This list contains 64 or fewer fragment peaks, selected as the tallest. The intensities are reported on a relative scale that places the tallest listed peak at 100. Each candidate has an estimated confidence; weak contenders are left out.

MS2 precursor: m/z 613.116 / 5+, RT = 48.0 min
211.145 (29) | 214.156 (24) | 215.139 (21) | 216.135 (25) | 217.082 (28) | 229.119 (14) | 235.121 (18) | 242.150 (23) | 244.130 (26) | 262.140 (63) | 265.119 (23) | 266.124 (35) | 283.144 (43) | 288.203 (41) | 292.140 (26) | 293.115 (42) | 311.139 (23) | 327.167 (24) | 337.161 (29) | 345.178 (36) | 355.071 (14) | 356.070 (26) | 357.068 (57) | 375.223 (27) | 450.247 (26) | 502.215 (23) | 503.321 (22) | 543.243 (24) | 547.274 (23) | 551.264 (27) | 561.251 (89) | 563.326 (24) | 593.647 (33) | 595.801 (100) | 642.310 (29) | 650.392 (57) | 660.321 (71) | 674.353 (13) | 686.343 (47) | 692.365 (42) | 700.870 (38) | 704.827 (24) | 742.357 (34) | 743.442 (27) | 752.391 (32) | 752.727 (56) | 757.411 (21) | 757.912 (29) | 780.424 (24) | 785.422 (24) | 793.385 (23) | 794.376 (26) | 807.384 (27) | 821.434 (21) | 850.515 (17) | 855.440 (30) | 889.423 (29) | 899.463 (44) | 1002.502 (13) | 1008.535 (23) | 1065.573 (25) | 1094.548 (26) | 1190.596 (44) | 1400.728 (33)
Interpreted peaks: int LP 211.145, int QL-CO 214.156, b2+ 216.135, int ES 217.082, int EV 229.119, int QL 242.150, y2-H2O+ 244.130, y2+ 262.140, int YE-CO 265.119, int HQ 266.124, int FY-CO 283.144, int PH[+57.0215] 292.140, int YE 293.115, int FY 311.139, b3-H2O+ 327.167, int AHQ 337.161, b3+ 345.178, y3+ 375.223, int LAHQ 450.247, b5-H2O+ 543.243, y9++ 547.274, b5+ 561.251, y15+++ 593.647, y10++ 595.801, b11++ 642.310, b6+ 660.321, y6+ 686.343, y12-NH3++ 692.365, y12++ 700.870, y19+++ 752.391, y19+++ isotope 752.727, y13++ 757.411, y13++ isotope 757.912, y7+ 785.422, b7+ 807.384, y14++ 821.434, y8+ 899.463, y10+ 1190.596, y12+ 1400.728
Assignment: SKESEVFYELAHQLPLPH[+57.0215]NVSSHLDK
Estimated confidence: 90%
Matched intensity: 68%; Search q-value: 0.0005; From protein: Hypoxia-inducible factor 1-alpha (HIF1A, Q16665); Position in protein: 31-56; Protein's organism: Homo sapiens; Order taken from the database: S1-K2, S4-E5, Y8-A11, P15-L16, S21-H23, D25-K26

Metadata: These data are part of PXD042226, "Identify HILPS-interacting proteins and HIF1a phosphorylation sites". Organism: Homo sapiens. Conditions of this sample: material: in vitro kinase reaction (recombinant GST-HIF1a); treatment: kinase: PLK1 K82R (kinase-dead control). Protein cleavage by trypsin. Spectra were recorded on Q Exactive using HCD fragmentation.